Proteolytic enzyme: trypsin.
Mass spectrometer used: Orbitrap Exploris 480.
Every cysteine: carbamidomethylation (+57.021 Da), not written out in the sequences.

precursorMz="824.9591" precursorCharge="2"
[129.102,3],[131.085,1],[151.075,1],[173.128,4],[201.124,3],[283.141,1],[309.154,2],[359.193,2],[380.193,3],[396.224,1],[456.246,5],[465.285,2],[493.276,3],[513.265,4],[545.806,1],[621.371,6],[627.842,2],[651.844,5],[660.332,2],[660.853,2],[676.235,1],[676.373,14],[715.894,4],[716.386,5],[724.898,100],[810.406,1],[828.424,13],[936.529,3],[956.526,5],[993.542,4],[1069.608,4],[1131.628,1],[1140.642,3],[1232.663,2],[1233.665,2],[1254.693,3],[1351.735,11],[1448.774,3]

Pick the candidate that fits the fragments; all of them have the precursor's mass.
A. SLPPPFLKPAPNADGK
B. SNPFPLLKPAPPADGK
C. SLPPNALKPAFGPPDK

Candidate C. Per candidate, the matched b and y ions number 7 for A, 0 for B and 15 for C.

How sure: very high
Ion assignments:
129.102 y1-H2O
173.128 a2
201.124 b2
283.141 int PNA
309.154 int PPN
359.193 y3
380.193 int PPNA
396.224 int PNAL
456.246 y4
493.276 int PPNAL
513.265 y5
621.371 int PPNALK
627.842 y12++
660.332 y6
676.373 y13++
715.894 y14-H2O++
716.386 y14-NH3++
724.898 y14++
810.406 y8-H2O
828.424 y8
956.526 y9
1069.608 y10
1140.642 y11
1254.693 y12
1351.735 y13
1448.774 y14